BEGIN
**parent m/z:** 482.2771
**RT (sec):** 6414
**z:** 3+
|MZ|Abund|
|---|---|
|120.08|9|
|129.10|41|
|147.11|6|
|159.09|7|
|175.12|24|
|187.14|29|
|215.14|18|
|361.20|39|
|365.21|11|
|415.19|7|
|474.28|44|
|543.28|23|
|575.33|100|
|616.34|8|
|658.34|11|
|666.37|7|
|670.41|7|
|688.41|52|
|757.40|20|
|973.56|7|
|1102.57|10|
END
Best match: ITKEEGVLTLWR (99%)
Calculated monoisotopic mass: 1443.8086 Da | Precursor mass error: +0.6 ppm | Intensity explained: 81% | Backbone bonds with an ion: 9 of 11 | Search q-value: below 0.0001 | Protein: Mitochondrial 2-oxoglutarate/malate carrier protein (misc-1, P90992) | Protein's organism: Caenorhabditis elegans | Measured neutral mass: 1443.809 Da | Order not fixed by the main ion series: K3-E4, E5-G6
Interpreted peaks: 175.12 is y1; 361.20 is y2; 474.28 is y3; 575.33 is y4; 688.41 is y5; 973.56 is y8; 666.37 is y11²⁺; 215.14 is b2; 658.34 is b6; 757.40 is b7; 670.41 is y5-H2O; 543.28 is y9-NH3²⁺; 187.14 is a2; 159.09 is imm W

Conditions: In terms of species, the sample is from Caenorhabditis elegans. Young adult worms sonicated in PTS buffer; biotinylated proteins enriched on streptavidin agarose; reduced, alkylated, trypsin digested, detergent removed, C18 desalted. Sample conditions: material: whole animals, neuronal proteins labelled by TurboID; genotype: pan-neuronal pkc-1(A160E) gain of function; pan-neuronal TurboID; time: young adult; extract: streptavidin-enriched proteins, total peptides. Proteolytic enzyme: trypsin. Setup: Q Exactive HF, HCD.